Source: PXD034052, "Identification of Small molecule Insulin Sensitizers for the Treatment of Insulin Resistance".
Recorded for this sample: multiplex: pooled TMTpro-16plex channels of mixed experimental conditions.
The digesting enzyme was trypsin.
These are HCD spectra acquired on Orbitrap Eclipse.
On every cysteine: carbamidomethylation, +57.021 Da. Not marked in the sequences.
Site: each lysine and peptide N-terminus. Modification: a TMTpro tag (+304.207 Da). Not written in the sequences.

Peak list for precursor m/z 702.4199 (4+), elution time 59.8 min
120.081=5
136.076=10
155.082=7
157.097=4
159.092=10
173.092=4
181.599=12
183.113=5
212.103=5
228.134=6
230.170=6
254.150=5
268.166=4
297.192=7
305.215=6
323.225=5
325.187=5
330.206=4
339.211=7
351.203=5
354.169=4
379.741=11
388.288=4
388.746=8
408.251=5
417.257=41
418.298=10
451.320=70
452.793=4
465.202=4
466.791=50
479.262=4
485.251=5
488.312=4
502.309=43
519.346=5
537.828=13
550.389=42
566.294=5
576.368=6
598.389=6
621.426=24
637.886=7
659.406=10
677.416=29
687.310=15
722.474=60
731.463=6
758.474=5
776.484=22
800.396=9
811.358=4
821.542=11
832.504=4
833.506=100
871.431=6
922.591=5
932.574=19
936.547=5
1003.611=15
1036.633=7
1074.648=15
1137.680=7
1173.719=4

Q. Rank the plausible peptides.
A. LTGTVGVAAVTAGPGLTNTVTAVK, probability 99%

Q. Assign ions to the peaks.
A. 451.320 = y1+, 550.389 = y2+, 621.426 = y3+, 722.474 = y4+, 821.542 = y5+, 922.591 = y6+, 1036.633 = y7+, 1137.680 = y8+, 418.298 = b1+, 519.346 = b2+, 576.368 = b3+, 677.416 = b4+, 776.484 = b5+, 833.506 = b6+, 932.574 = b7+, 1003.611 = b8+, 1074.648 = b9+, 1173.719 = b10+, 452.793 = y6-H2O++, 659.406 = b4-H2O+, 758.474 = b5-H2O+, 155.082 = GP internal, 157.097 = VG internal, 173.092 = TA internal, 212.103 = GPG internal, 228.134 = GVA internal, 268.166 = PGL internal, 325.187 = GPGL internal, 305.215 = tag ion